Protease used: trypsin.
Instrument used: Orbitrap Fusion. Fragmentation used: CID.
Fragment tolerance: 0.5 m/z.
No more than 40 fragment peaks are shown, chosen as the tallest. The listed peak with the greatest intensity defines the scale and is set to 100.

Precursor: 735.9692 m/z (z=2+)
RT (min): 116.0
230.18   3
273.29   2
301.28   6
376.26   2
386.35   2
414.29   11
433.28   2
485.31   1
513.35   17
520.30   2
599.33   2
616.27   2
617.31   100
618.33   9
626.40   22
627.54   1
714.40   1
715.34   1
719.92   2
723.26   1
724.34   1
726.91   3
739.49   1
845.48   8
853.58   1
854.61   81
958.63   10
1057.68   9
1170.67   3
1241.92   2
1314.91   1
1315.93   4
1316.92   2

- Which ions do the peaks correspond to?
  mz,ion
376.26,y1 +K[+229.1629]
433.28,y2 +G
520.30,y3 +S
617.31,y4 +P
845.48,y6 +LD
958.63,y7 +L
1057.68,y8 +V
1170.67,y9 +I
301.28,b1 +[+229.1629]-A
414.29,b2 +I
513.35,b3 +V
626.40,b4 +L
739.49,b5 +L
854.61,b6 +D
714.40,y5-H2O
386.35,a2
485.31,a3
726.91,parent-H2O(2+)
618.33,y4 M+1
627.54,b4 M+1

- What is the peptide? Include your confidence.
  [+229.1629]-AIVLLDPSGK[+229.1629], probability 99%

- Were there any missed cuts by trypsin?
  There are none.

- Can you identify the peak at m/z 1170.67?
  The ion at m/z 1170.67 is y9, corresponding to the last 9 residues (IVLLDPSGK), charge 1+.

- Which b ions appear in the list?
  b1, b2, b3, b4, b5 and b6.